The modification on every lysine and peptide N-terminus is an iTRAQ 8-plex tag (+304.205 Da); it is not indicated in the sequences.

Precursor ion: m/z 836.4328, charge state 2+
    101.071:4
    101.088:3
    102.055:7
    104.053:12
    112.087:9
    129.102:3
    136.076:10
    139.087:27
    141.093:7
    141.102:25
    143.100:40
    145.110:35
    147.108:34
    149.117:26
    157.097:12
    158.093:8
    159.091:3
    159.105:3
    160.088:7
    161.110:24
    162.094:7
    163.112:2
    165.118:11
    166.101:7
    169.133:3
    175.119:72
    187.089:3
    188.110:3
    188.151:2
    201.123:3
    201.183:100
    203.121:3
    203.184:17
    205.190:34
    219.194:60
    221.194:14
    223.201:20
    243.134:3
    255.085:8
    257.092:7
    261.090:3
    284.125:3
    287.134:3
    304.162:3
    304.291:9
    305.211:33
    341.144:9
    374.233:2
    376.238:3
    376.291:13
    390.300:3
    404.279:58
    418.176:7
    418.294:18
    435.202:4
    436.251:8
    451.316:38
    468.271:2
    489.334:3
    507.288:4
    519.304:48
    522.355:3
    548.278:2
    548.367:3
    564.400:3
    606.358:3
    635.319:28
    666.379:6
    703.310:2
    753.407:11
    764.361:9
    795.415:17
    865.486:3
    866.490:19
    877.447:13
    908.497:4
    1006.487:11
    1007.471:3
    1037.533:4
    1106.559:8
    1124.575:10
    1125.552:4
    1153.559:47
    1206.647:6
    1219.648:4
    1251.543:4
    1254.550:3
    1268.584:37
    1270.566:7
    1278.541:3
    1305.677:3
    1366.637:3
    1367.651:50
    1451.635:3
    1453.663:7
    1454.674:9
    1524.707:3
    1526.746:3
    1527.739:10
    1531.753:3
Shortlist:
- VDFELESLMER (confidence 0.99)
Mods: only the fixed ones; Calculated monoisotopic mass: 1670.8492 Da; Precursor error: +1.1 ppm; Share of listed intensity explained: 36%; Cleavages seen: 10 of 10; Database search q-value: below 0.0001; Neutral mass: 1670.851 Da; Order not fixed by the main ion series: none
Labelled peaks: 175.119 (y1); 304.162 (y2); 435.202 (y3); 548.278 (y4); 635.319 (y5); 764.361 (y6); 877.447 (y7); 1006.487 (y8); 1153.559 (y9); 1268.584 (y10); 404.279 (b1); 519.304 (b2); 666.379 (b3); 795.415 (b4); 908.497 (b5); 1037.533 (b6); 1124.575 (b7); 158.093 (y1-NH3); 287.134 (y2-NH3); 418.176 (y3-NH3); 1251.543 (y10-NH3); 1106.559 (b7-H2O); 1219.648 (b8-H2O); 376.291 (a1); 102.055 (immonium E); 104.053 (immonium M); 112.087 (immonium R-NH3); 305.211 (intact tag)

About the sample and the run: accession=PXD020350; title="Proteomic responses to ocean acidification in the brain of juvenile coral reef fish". Species: Acanthochromis polyacanthus. Conditions of this sample: material: whole brain; time: juvenile, 5 weeks old; extract: protein, tryptic peptides, SCX fractionated; mixed channels: control and elevated CO2 (short-term, long-term, inter-generational) for sensitive and tolerant parental phenotypes. Digestion of the proteins employed trypsin. Instrument for these spectra: Q Exactive HF.